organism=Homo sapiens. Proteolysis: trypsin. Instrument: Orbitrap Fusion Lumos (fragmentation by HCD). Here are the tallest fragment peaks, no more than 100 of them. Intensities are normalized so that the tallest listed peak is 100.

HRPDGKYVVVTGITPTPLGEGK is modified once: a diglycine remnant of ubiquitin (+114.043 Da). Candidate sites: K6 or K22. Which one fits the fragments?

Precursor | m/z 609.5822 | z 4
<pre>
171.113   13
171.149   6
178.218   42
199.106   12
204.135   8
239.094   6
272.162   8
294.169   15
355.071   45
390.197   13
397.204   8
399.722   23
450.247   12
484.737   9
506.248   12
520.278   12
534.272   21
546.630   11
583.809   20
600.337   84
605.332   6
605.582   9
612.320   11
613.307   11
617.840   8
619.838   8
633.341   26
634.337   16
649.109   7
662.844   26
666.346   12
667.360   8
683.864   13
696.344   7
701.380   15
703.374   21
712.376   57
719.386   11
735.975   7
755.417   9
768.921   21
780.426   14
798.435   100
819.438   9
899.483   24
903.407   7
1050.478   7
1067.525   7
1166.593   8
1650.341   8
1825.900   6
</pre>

The answer is K6, corresponding to HRPDGK[GG]YVVVTGITPTPLGEGK. Supporting ion data: y6 at 600.337, b12^2+ at 712.376 and y8 at 798.435. Fit: K6, not K22.

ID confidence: firm
Interpreted peaks: [(171.113, "internal-GI"), (199.106, "internal-TP"), (204.135, "y2"), (272.162, "internal-TGI"), (294.169, "b2"), (390.197, "y4"), (399.722, "y8^2+"), (450.247, "y9^2+"), (484.737, "b7^2+"), (506.248, "b4"), (534.272, "b8^2+"), (546.630, "b14^3+"), (583.809, "b9^2+"), (600.337, "y6"), (605.332, "precursor-17^4+"), (605.582, "precursor-17^4+ iso1"), (633.341, "b10^2+"), (683.864, "b11^2+"), (701.380, "y7"), (703.374, "b12-18^2+"), (712.376, "b12^2+"), (768.921, "b13^2+"), (780.426, "y8-18"), (798.435, "y8"), (819.438, "b14^2+"), (899.483, "y9"), (1067.525, "b8"), (1166.593, "b9")]